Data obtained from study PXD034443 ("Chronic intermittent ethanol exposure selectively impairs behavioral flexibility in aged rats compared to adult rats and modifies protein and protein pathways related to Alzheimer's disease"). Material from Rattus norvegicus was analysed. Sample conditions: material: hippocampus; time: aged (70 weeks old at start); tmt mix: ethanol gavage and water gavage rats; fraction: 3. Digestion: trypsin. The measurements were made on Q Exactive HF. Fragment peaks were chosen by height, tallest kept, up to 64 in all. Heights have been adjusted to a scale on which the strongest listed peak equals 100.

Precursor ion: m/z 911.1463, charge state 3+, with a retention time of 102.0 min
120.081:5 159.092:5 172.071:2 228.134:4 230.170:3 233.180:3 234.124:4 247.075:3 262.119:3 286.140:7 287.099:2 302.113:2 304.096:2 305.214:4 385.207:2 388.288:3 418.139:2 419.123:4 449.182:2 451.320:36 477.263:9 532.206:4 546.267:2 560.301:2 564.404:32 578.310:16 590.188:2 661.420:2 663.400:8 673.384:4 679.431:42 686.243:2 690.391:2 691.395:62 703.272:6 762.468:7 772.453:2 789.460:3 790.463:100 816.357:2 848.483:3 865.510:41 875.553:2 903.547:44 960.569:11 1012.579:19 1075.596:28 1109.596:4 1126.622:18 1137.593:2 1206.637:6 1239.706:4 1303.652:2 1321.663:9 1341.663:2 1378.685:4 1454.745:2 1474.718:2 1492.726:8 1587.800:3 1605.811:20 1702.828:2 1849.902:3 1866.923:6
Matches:
  [TMTpro]-GDTLVLGDMDGNLNFWDLK[TMTpro], 99%
Chemical formula: C110[13C]14H193N25[15N]4O37S | Theoretical neutral mass: 2730.4184 Da | Mass error: -0.5 ppm | Matched intensity: 94% | Bonds covered: 17 of 18 | Stretches of unproven order: G1-D2
Interpreted peaks: 120.081 [immonium F], 159.092 [immonium W], 172.071 [int(GN)], 228.134 [int(NL)], 234.124 [int(NF-CO)], 247.075 [int(DM)], 262.119 [int(NF)], 286.140 [int(LGD)], 287.099 [int(DGN)], 302.113 [int(WD)], 304.096 [int(GDM)], 305.214 [cleaved tag], 385.207 [int(VLGD)], 418.139 [int(MDGN)], 419.123 [int(GDMD)], 449.182 [int(FWD)], 451.320 [y1], 477.263 [b2], 560.301 [b3-H2O], 564.404 [y2], 578.310 [b3], 661.420 [y3-H2O], 663.400 [a4], 673.384 [b4-H2O], 679.431 [y3], 691.395 [b4], 762.468 [a5], 772.453 [b5-H2O], 790.463 [b5], 848.483 [y4-NH3], 865.510 [y4], 875.553 [a6], 903.547 [b6], 960.569 [b7], 1012.579 [y5], 1075.596 [b8], 1109.596 [y6-NH3], 1126.622 [y6], 1206.637 [b9], 1239.706 [y7], 1303.652 [b10-H2O], 1321.663 [b10], 1378.685 [b11], 1474.718 [b12-H2O], 1492.726 [b12], 1587.800 [b13-H2O], 1605.811 [b13], 1702.828 [b14-NH3], 1849.902 [b15-NH3], 1866.923 [b15]